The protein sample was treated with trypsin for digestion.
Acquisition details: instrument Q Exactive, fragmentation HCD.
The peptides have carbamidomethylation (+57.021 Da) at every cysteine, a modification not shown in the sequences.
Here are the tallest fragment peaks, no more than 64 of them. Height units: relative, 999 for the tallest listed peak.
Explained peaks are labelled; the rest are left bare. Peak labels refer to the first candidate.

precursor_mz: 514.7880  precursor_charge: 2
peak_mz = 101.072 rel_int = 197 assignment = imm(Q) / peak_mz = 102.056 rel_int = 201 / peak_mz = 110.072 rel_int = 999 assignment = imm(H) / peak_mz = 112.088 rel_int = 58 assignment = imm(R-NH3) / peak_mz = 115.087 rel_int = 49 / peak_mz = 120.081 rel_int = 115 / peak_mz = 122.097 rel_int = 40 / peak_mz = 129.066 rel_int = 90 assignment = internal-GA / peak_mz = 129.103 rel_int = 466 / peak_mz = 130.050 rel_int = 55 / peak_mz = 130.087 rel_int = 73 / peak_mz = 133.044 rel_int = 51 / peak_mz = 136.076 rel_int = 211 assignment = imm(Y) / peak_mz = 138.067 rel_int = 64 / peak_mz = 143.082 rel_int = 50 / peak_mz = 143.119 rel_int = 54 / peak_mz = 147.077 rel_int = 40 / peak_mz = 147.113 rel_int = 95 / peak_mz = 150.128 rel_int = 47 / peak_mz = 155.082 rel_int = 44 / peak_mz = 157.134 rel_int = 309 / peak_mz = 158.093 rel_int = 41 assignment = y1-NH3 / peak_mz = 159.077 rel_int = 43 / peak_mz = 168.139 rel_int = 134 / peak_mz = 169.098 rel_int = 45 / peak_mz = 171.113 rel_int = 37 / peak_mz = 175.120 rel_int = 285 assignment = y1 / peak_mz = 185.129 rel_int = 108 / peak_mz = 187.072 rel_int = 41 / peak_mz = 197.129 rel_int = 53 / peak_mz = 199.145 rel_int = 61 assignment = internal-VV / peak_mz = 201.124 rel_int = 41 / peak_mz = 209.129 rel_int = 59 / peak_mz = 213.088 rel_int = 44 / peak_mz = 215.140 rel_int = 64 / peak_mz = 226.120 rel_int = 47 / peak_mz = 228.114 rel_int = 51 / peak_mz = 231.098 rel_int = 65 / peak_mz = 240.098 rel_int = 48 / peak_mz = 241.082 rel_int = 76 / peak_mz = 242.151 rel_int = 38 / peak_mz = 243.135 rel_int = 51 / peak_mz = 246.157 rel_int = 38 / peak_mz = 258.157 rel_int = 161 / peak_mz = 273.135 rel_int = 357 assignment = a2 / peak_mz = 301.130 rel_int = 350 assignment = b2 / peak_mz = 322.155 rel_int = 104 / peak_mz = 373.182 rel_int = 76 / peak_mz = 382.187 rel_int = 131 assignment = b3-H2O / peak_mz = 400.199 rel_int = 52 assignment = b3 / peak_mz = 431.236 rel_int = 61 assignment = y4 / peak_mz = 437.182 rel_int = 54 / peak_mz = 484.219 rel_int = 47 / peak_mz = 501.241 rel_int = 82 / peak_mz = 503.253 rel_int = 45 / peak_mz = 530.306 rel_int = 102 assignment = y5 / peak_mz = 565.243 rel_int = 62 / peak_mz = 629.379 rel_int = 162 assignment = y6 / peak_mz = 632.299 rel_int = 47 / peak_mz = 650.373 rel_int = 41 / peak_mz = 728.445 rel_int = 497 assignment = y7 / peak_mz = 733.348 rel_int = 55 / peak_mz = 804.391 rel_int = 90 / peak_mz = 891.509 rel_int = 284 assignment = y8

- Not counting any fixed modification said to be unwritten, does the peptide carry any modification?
  The answer is no.

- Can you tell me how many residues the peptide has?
  It has 9 residues.

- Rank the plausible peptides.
  HYVVVGAQR
ID confidence: 99%
Next best: -